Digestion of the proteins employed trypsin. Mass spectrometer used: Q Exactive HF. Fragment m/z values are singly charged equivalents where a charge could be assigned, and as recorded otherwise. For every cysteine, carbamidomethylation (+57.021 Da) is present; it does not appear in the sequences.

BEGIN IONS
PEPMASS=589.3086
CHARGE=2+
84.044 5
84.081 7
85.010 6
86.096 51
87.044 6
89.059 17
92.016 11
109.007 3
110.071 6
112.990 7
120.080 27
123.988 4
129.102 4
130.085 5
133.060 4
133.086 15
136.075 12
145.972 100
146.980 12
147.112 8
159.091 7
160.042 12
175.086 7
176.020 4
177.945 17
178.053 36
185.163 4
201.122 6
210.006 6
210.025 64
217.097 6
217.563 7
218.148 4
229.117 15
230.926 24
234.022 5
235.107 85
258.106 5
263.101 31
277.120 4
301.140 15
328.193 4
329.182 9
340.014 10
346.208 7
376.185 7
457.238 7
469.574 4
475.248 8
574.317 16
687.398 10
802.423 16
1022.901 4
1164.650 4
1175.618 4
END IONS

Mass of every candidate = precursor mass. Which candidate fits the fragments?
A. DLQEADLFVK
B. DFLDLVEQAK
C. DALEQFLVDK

The answer is DFLDLVEQAK, option B. A count of matched b and y ions gives 3 for A, 9 for B and 1 for C.

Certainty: 0.99
Peak identities: Imm-E-H2O at 84.044, Imm-K-NH3 at 84.081, Imm-L/I at 86.096, Imm-F at 120.080, y1-H2O at 129.102, y1-NH3 at 130.085, y1 at 147.112, y2-NH3 at 201.122, y2 at 218.148, a2 at 235.107, b2 at 263.101, y3-H2O at 328.193, y3-NH3 at 329.182, y3 at 346.208, b3 at 376.185, y4-H2O at 457.238, y4 at 475.248, y5 at 574.317, y6 at 687.398, y7 at 802.423